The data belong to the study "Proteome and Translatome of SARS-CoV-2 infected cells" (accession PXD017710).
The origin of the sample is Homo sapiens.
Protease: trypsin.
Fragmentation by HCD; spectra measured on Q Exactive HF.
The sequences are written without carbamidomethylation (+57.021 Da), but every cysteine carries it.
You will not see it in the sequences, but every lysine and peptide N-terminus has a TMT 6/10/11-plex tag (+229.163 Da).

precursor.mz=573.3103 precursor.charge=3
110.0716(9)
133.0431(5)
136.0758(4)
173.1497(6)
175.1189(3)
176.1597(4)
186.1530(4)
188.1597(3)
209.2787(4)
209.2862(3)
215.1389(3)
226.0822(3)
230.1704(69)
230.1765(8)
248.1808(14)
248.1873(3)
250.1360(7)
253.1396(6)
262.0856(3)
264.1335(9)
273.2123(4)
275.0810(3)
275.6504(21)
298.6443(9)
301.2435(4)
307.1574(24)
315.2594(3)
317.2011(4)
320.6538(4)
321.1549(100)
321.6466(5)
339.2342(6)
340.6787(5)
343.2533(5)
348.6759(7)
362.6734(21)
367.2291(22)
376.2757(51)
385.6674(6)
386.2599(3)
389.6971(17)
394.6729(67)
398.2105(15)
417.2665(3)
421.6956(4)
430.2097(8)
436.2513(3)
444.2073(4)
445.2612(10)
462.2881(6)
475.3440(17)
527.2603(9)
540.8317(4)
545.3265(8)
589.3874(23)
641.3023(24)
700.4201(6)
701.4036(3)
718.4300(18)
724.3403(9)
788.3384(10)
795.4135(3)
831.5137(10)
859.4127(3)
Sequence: HCNM[+15.9949]VLENVK
Confidence: 0.99
Mods: oxidation on M4 | Chemical formula: C67[13C]8H126N18[15N]2O21S2 | Theoretical neutral mass: 1716.9057 Da | Error: +2.0 ppm | Backbone bonds with an ion: 9 of 9 | Residues whose order the peaks leave open: none
What each peak is: b3++ 321.1549 | intact tag 230.1704 | b4++ 394.6729 | y1 376.2757 | b3 641.3023 | y3 589.3874 | b1 367.2291 | y4 718.4300 | y2 475.3440 | y5 831.5137 | b4 788.3384 | immonium H 110.0716 | b2 527.2603 | b4-CH4SO 724.3403 | b2++ 264.1335 | y4-H2O 700.4201 | a1 339.2342 | b4-H2O++ 385.6674 | immonium C(cam) 133.0431 | b5++ 444.2073 | y4-NH3 701.4036 | internal-NM[+15.9949] 262.0856 | internal-CN 275.0810